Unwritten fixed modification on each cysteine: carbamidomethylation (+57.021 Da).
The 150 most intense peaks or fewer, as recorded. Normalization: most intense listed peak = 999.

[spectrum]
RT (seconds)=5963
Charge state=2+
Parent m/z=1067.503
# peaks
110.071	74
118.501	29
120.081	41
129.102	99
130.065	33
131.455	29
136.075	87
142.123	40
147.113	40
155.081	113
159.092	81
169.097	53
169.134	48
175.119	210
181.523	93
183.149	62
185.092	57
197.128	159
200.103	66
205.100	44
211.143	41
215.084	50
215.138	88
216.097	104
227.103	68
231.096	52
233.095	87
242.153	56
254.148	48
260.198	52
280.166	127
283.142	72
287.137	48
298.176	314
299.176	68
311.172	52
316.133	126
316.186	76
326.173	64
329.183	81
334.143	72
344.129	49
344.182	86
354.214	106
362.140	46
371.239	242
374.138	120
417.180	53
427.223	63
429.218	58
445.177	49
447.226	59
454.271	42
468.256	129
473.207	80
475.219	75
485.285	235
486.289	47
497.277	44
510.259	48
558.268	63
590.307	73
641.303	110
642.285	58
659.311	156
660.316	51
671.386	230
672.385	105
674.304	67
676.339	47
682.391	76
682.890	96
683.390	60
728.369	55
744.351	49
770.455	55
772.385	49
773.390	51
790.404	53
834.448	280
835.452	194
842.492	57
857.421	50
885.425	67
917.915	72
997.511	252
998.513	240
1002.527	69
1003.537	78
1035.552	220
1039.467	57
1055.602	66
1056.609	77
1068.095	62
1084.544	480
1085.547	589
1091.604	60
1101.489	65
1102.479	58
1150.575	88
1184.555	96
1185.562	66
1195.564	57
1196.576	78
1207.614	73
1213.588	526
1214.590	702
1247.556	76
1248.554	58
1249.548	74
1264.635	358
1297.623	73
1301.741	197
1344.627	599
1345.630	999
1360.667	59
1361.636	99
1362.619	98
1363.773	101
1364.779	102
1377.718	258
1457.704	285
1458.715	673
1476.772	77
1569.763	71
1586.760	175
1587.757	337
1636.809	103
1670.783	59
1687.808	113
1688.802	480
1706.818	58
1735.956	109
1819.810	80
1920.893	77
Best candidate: LTTMTELMESYYSVNPVR
Confidence in the match: good, 90%
Modified residues: none
Elemental formula: C93H148N22O31S2
Theoretical neutral mass: 2133.0122 Da
Bonds covered: 14 of 17
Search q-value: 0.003
Source protein: CCR4-Not complex component, Not1 protein (TGME49_291140, S8F3L0)
Residues: 1789-1806
Stretches of unproven order: L1-T2, S13-V14, P16-V17
Peak assignments:
136.075 imm Y
175.119 y1
197.128 b2-18
215.138 b2
298.176 b3-18
299.176 b3-18 isotope
311.172 int(VNP)
316.133 int(TTM-18)
316.186 b3
326.173 int(TEL-18)
334.143 int(TTM)
344.129 int(MTE-18)
344.182 int(TEL)
354.214 y3-17
362.140 int(MTE)
371.239 y3
429.218 b4-18
447.226 b4
468.256 y4-17
475.219 int(MTEL)
485.285 y4
486.289 y4 isotope
659.311 b6-18
660.316 b6-18 isotope
671.386 y6
672.385 y6 isotope
772.385 b7-18
790.404 b7
834.448 y7
835.452 y7 isotope
997.511 y8
998.513 y8 isotope
1084.544 y9
1085.547 y9 isotope
1195.564 y10-18
1196.576 y10-17
1213.588 y10
1214.590 y10 isotope
1344.627 y11
1457.704 y12
1586.760 y13
1670.783 y14-17
1687.808 y14

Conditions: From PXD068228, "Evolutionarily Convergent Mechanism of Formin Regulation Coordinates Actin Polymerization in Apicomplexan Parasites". This sample is of Toxoplasma gondii ME49 origin. Experimental condition: strain: ME49; extract: in-gel tryptic digest. Digestion: trypsin. Recorded on Orbitrap Eclipse.